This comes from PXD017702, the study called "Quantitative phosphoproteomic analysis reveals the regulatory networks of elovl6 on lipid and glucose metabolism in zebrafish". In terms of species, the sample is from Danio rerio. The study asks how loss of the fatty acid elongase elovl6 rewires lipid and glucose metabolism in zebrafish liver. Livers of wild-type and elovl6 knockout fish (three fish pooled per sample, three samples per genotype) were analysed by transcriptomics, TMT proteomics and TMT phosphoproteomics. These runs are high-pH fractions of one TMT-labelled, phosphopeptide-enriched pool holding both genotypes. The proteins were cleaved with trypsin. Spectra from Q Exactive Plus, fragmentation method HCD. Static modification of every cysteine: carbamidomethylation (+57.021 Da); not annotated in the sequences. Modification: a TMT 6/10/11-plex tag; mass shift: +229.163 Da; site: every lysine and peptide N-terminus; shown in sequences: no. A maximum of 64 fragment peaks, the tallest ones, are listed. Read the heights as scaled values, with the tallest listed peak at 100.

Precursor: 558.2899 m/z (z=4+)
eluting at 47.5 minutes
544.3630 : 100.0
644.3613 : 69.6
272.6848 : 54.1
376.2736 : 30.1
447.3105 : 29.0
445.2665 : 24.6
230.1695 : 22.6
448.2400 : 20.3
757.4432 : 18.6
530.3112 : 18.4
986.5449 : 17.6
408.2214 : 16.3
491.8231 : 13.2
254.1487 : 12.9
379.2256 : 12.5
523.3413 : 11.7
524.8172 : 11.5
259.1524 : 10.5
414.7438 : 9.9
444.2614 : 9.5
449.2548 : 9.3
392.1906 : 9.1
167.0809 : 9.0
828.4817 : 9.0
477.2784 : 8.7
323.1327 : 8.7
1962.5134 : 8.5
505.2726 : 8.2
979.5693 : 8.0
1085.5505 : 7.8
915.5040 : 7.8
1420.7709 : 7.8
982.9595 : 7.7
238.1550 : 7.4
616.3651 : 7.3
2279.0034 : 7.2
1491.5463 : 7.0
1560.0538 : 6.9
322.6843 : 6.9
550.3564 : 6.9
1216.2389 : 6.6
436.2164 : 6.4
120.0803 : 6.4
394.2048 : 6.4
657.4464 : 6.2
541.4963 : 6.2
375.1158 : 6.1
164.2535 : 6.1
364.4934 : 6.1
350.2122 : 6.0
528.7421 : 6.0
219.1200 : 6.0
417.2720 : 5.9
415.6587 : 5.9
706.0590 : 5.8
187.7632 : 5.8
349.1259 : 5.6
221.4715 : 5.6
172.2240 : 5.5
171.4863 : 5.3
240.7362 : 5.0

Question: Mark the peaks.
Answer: 544.3630 -> y3, 644.3613 -> b4, 272.6848 -> y3++, 376.2736 -> y1, 447.3105 -> y2, 230.1695 -> cleaved tag, 448.2400 -> b2, 757.4432 -> b5, 986.5449 -> b8, 828.4817 -> b6, 915.5040 -> b7, 616.3651 -> a4, 657.4464 -> y4

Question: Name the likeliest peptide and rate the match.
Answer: MSPVLASAPS(+79.97)VGS(+79.97)IPAK
ID confidence: 90%
Lower-ranked matches: MSPVLAS(+79.97)APS(+79.97)VGSIPAK - 5%
The site of the modification is ambiguous.

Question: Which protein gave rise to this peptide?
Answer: Occludin (si:ch73-61d6.3, A0A8M1PUX9), residues 326 to 342.